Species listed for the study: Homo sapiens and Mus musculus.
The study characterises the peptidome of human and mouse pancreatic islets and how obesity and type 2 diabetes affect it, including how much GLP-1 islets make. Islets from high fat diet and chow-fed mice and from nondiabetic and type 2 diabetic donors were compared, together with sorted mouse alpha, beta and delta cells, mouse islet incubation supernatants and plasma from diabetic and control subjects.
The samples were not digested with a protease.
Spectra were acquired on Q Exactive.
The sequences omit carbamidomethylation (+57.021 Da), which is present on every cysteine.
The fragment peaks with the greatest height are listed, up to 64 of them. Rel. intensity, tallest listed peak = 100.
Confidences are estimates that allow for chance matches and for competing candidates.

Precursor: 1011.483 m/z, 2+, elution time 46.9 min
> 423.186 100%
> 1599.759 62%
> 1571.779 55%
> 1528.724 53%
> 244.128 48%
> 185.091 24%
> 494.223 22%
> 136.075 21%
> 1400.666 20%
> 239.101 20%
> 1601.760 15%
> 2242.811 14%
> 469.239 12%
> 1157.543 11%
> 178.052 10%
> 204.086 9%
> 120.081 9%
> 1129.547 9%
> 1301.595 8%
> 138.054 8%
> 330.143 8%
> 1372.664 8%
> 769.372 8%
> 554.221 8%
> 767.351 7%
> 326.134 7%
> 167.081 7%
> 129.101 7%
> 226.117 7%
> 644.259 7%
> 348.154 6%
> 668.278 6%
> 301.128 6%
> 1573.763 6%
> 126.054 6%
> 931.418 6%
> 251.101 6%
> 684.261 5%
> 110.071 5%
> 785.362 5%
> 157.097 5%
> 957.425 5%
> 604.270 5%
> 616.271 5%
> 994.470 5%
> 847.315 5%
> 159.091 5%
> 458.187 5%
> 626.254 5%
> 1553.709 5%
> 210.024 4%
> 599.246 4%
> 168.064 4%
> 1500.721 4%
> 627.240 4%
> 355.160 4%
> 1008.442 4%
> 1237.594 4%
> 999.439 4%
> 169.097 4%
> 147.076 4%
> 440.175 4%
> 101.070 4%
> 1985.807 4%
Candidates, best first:
* STFSTNYRSLGSVQAPSYG (prob. 0.99)
Formula: C88H132N24O31
Calculated mass: 2020.9490 Da
Backbone bonds with an ion: 9 of 18
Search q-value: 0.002
Source protein: Keratin, type I cytoskeletal 18 (KRT18, P05783)
Precursor neutral mass: 2020.951 Da
Stretches of unproven order: S1-S4, T5-R8, S9-L10, G11-S12, Y18-G19
Fragment annotation: 239.101 [y2+] | 326.134 [y3+] | 494.223 [y5+] | 423.186 [b4+] | 957.425 [b8+] | 1157.543 [b10+] | 1301.595 [b12+] | 1400.666 [b13+] | 1528.724 [b14+] | 1599.759 [b15+] | 604.270 [y6-H2O+] | 1129.547 [a10+] | 1372.664 [a13+] | 1500.721 [a14+] | 157.097 [internal PS-CO] | 167.081 [internal PS-H2O] | 169.097 [internal AP] | 185.091 [internal PS] | 251.101 [internal SY] | 330.143 [internal PSY-H2O] | 348.154 [internal PSY] | 101.070 [imm Q] | 120.081 [imm F] | 136.075 [imm Y]
Looks chimeric with: PGEATETVPATEQELPQPQ (2+, m/z 1011.49): 147.076 [y1+] | 244.128 [y2+] | 355.160 [b4+] | 469.239 [y4+] | 785.362 [b8+] | 1237.594 [y11+] | 1553.709 [b15+]